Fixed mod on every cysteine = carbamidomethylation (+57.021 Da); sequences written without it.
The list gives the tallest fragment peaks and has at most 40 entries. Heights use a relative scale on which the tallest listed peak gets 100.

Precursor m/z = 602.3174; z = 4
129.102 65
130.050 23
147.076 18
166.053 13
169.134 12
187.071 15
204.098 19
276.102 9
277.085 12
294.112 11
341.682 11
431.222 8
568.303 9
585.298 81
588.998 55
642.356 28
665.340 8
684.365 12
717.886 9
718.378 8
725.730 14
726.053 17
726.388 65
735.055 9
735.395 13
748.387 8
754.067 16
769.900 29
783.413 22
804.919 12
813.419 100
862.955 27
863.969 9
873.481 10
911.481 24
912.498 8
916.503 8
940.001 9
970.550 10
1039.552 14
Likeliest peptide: KNTSPGPVSSPGRASGTTRPGPLGQ (0.90)
PTMs: none
Chemical formula: C100H168N34O35
Matched intensity: 56%
Species: Homo sapiens
Observed mass: 2405.240 Da
Residues whose order the peaks leave open: K1-S4, P11-R19, P20-L23
What each peak is: 813.419 -> y17(2+), 585.298 -> b6, 726.388 -> y15(2+), 769.900 -> y16(2+), 862.955 -> y18(2+), 911.481 -> y19(2+), 130.050 -> y1-17, 204.098 -> y2, 147.076 -> y1, 754.067 -> b24(3+), 187.071 -> y2-17, 735.395 -> b23(3+) iso1, 341.682 -> b7(2+), 940.001 -> y20(2+), 735.055 -> b23(3+), 568.303 -> y6, 431.222 -> b4

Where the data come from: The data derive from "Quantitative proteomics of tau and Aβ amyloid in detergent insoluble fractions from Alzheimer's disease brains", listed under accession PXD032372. The specimen is from Homo sapiens. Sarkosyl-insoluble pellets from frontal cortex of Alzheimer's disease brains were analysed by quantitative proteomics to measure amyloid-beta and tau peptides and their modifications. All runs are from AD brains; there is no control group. The protein sample was treated with Lys-N for digestion. Fragmentation was carried out by HCD, with Orbitrap Eclipse as the instrument.